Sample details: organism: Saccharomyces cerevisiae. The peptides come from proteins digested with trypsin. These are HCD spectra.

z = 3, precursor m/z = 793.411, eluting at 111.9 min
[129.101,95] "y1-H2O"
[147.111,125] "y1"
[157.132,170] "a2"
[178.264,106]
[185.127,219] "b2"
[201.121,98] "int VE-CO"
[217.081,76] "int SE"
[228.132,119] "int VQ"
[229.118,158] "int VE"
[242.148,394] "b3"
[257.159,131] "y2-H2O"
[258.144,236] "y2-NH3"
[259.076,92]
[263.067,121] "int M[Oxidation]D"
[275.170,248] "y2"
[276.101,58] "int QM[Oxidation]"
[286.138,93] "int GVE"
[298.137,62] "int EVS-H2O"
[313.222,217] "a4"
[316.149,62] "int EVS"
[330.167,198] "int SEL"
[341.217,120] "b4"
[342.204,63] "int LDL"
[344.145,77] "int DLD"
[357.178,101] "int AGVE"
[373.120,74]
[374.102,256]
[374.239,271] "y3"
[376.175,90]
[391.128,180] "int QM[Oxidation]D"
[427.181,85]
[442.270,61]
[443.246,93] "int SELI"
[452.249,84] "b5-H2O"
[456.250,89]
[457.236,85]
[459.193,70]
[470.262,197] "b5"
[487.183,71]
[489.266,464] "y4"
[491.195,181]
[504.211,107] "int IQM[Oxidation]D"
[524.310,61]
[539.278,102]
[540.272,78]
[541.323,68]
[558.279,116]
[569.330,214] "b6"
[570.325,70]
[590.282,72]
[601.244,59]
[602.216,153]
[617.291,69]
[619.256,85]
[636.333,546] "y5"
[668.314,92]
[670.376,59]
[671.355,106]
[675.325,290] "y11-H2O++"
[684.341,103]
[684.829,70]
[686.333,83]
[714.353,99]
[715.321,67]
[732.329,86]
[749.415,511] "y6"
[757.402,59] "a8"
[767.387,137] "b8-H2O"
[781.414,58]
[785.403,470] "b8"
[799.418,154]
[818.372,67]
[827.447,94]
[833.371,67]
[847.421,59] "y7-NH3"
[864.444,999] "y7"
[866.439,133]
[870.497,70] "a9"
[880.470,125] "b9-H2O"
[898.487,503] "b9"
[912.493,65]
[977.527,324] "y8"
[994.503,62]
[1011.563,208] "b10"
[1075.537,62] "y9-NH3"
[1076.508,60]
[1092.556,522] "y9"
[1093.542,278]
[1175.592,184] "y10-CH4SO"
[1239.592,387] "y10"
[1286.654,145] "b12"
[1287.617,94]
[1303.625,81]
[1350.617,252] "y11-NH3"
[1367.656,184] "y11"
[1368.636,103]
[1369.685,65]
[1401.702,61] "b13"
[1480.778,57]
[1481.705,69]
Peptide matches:
1) LAGVEVSELIQM[Oxidation]DLDLFDVQK (0.99)
Modified residues: oxidation on M12 | Molecular formula: C105H172N24O36S | Monoisotopic mass: 2377.2087 Da | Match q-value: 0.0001